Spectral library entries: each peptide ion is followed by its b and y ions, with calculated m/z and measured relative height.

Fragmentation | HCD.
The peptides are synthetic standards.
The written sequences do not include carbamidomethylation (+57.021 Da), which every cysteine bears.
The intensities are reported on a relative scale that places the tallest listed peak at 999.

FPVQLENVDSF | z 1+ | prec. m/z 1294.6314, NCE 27
• 245.128:110 [b2]
• 344.197:120 [b3]
• 467.214:40 [y4]
• 472.255:609 [b4]
• 581.257:40 [y5]
• 585.340:579 [b5]
• 710.299:40 [y6]
• 714.382:909 [b6]
• 823.383:120 [y7]
• 828.425:679 [b7]
• 927.493:999 [b8]
• 951.442:220 [y8]
• 1042.520:799 [b9]
• 1050.510:40 [y9]
• 1129.552:230 [b10]
• 1147.563:140 [y10]

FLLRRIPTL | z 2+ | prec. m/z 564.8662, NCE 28
• 132.102:186 [y1]
• 261.160:559 [b2]
• 330.202:999 [y3]
• 343.727:474 [b5++]
• 400.269:390 [b6++]
• 443.286:271 [y4]
• 491.332:135 [y8++]
• 499.319:423 [b8++]
• 599.388:237 [y5]
• 686.446:152 [b5]
• 755.489:135 [y6]

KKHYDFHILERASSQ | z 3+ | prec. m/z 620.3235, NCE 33
• 129.102:999 [b2++]
• 147.076:828 [y1]
• 234.108:85 [y2]
• 257.197:134 [b2]
• 394.256:37 [b3]
• 478.741:329 [b7++]
• 520.778:85 [y9++]
• 535.283:158 [b8++]
• 548.279:73 [y5]
• 557.319:37 [b4]
• 591.825:12 [b9++]
• 594.312:122 [y10++]
• 672.346:97 [b5]
• 677.321:207 [y6]
• 733.357:97 [y12++]
• 790.405:548 [y7]
• 801.887:402 [y13++]
• 819.415:37 [b6]
• 856.947:49 [b14++]
• 865.934:97 [y14++]
• 903.489:305 [y8]
• 956.474:49 [b7]
• 1040.548:61 [y9]
• 1187.617:24 [y10]
• 1302.644:37 [y11]

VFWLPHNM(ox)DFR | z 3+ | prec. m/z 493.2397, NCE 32
• 175.119:50 [y1]
• 247.144:140 [b2]
• 322.187:849 [y2]
• 418.179:360 [y6++]
• 433.223:20 [b3]
• 437.214:20 [y3]
• 466.706:999 [y7++]
• 523.248:130 [y8++]
• 584.250:30 [y4]
• 616.287:40 [y9++]
• 689.822:10 [y10++]
• 698.293:200 [y5]
• 835.352:90 [y6]
• 932.404:480 [y7]
• 1045.488:30 [y8]

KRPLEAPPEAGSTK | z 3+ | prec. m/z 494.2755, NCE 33
• 147.113:40 [y1]
• 248.160:20 [y2]
• 285.203:40 [b2]
• 312.695:40 [b5++]
• 335.193:20 [y3]
• 345.177:160 [y7++]
• 348.214:140 [b6++]
• 382.256:20 [b3]
• 392.214:60 [y4]
• 393.703:879 [y8++]
• 396.740:260 [b7++]
• 445.266:20 [b8++]
• 463.251:180 [y5]
• 495.340:30 [b4]
• 509.788:20 [b9++]
• 592.294:130 [y6]
• 624.383:220 [b5]
• 676.862:10 [y13++]
• 689.346:999 [y7]
• 695.420:639 [b6]
• 786.399:280 [y8]
• 792.473:20 [b7]
• 857.436:30 [y9]

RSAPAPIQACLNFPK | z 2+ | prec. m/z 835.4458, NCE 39
• 147.113:340 [y1]
• 244.140:40 [b2]
• 244.166:999 [y2]
• 315.178:90 [b3]
• 347.206:110 [b7++]
• 391.234:150 [y3]
• 411.235:150 [b8++]
• 412.230:20 [b4]
• 446.754:150 [b9++]
• 483.267:619 [b5]
• 505.277:30 [y4]
• 526.769:10 [b10++]
• 580.320:20 [b6]
• 618.361:20 [y5]
• 693.404:360 [b7]
• 778.392:10 [y6]
• 821.463:220 [b8]
• 849.429:20 [y7]
• 892.500:220 [b9]
• 977.487:10 [y8]
• 1052.531:190 [b10]
• 1165.615:80 [b11]
• 1279.658:240 [b12]
• 1426.751:40 [y13]

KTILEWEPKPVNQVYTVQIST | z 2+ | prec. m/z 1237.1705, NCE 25
• 207.098:26 [y2]
• 320.182:13 [y3]
• 343.234:13 [b3]
• 448.240:128 [y4]
• 456.318:51 [b4]
• 547.309:26 [y5]
• 585.361:115 [b5]
• 648.356:26 [y6]
• 771.440:141 [b6]
• 811.420:64 [y7]
• 831.964:77 [b14++]
• 900.483:307 [b7]
• 913.496:128 [b15++]
• 964.020:166 [b16++]
• 1013.554:435 [b17++]
• 1077.583:909 [b18++]
• 1125.630:179 [b9]
• 1134.125:999 [b19++]
• 1177.641:320 [b20++]
• 1348.711:26 [y12]

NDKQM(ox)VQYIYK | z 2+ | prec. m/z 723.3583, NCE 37
• 147.113:589 [y1]
• 230.077:140 [b2]
• 310.176:999 [y2]
• 317.137:30 [b5++]
• 358.172:80 [b3]
• 366.671:50 [b6++]
• 423.260:180 [y3]
• 430.700:60 [b7++]
• 486.231:170 [b4]
• 512.232:10 [b8++]
• 586.324:200 [y4]
• 608.823:40 [y9++]
• 633.266:100 [b5]
• 714.382:110 [y5]
• 732.334:100 [b6]
• 813.451:120 [y6]
• 860.393:100 [b7]
• 960.486:80 [y7]
• 1023.456:60 [b8]
• 1088.544:40 [y8]

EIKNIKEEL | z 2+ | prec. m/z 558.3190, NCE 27
• 132.102:485 [y1]
• 243.134:942 [b2]
• 261.145:171 [y2]
• 390.187:114 [y3]
• 428.250:114 [b7++]
• 437.256:999 [y7++]
• 485.272:171 [b4]
• 492.772:685 [b8++]
• 493.798:628 [y8++]
• 518.282:628 [y4]
• 598.356:171 [b5]
• 631.366:457 [y5]
• 726.451:143 [b6]
• 745.409:913 [y6]
• 855.493:200 [b7]
• 873.504:856 [y7]

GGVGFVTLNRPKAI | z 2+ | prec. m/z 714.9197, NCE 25
• 203.139:20 [y2]
• 214.119:80 [b3]
• 271.140:200 [b4]
• 331.234:20 [y3]
• 418.208:470 [b5]
• 428.287:280 [y4]
• 456.785:40 [y8++]
• 506.319:110 [y9++]
• 517.277:360 [b6]
• 579.853:220 [y10++]
• 584.388:140 [y5]
• 608.364:739 [y11++]
• 613.854:160 [b12++]
• 618.325:110 [b7]
• 649.372:679 [b13++]
• 657.898:230 [y12++]
• 686.409:80 [y13++]
• 698.431:430 [y6]
• 731.409:70 [b8]
• 811.515:320 [y7]
• 845.452:20 [b9]
• 912.562:999 [y8]
• 1001.553:220 [b10]
• 1011.631:569 [y9]
• 1158.699:100 [y10]
• 1215.721:130 [y11]

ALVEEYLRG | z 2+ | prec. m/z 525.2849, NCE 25
• 185.128:859 [b2]
• 232.140:90 [y2]
• 284.197:290 [b3]
• 345.224:110 [y3]
• 383.690:20 [y6++]
• 413.239:110 [b4]
• 433.224:450 [y7++]
• 487.769:50 [b8++]
• 489.766:60 [y8++]
• 508.288:250 [y4]
• 542.282:40 [b5]
• 637.330:529 [y5]
• 705.345:20 [b6]
• 766.373:999 [y6]
• 865.441:839 [y7]

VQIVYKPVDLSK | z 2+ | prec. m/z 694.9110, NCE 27
• 147.113:80 [y1]
• 228.134:999 [b2]
• 234.145:150 [y2]
• 341.218:529 [b3]
• 347.229:160 [y3]
• 440.287:150 [b4]
• 462.256:40 [y4]
• 475.271:30 [y8++]
• 524.805:70 [y9++]
• 581.348:440 [y10++]
• 603.350:70 [b5]
• 645.377:200 [y11++]
• 658.377:390 [y6]
• 731.445:10 [b6]
• 786.472:190 [y7]
• 927.566:10 [b8]
• 949.535:440 [y8]
• 1042.593:80 [b9]
• 1048.604:420 [y9]
• 1155.677:40 [b10]
• 1161.688:400 [y10]
• 1242.709:20 [b11]